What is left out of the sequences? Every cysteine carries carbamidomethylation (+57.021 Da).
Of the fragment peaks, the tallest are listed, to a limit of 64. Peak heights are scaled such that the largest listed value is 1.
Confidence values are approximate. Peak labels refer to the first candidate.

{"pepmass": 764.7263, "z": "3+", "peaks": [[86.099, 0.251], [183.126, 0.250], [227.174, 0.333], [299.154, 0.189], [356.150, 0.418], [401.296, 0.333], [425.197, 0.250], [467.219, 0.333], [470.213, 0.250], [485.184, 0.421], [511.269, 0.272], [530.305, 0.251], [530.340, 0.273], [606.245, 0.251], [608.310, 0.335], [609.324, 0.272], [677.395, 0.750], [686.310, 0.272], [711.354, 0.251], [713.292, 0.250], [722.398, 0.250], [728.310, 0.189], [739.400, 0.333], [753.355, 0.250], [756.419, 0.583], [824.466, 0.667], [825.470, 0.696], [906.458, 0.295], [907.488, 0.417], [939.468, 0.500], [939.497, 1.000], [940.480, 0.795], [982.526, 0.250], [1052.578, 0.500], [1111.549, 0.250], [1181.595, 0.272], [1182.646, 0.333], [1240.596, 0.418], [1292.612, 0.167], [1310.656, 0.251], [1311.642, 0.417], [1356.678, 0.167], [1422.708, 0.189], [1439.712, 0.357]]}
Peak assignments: 227.174 = b2; 485.184 = int PEEE; 530.340 = y4; 677.395 = y5; 711.354 = y11-H2O^2+; 713.292 = int PEEELD; 739.400 = b7-NH3; 756.419 = b7; 824.466 = y6; 825.470 = y6 isotope; 939.497 = y7; 982.526 = b9; 1052.578 = y8; 1111.549 = b10; 1240.596 = b11; 1310.656 = y10; 1439.712 = y11
Peptide call: ILTNSNLPEEELDFFEILR, probability 0.99
Chemical formula: C104H162N24O34
Monoisotopic mass: 2291.1685 Da
Precursor mass error: -5.0 ppm
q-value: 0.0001
Protein: CCR4-NOT transcription complex subunit 7 (CNOT7, Q9UIV1)
Organism: Homo sapiens
Precursor neutral mass: 2291.157 Da

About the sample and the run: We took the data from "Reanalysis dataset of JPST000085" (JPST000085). The sample derives from Homo sapiens. Deep single-shot proteome profiling of a human induced pluripotent stem cell line using a two-meter monolithic silica C18 capillary column without prefractionation. There are no experimental groups; runs appear to be repeated analyses of three samples. Experimental condition: strain: 585A1 induced pluripotent stem cell line; material: cells. Digestion of the proteins employed trypsin. Recorded on TripleTOF 5600.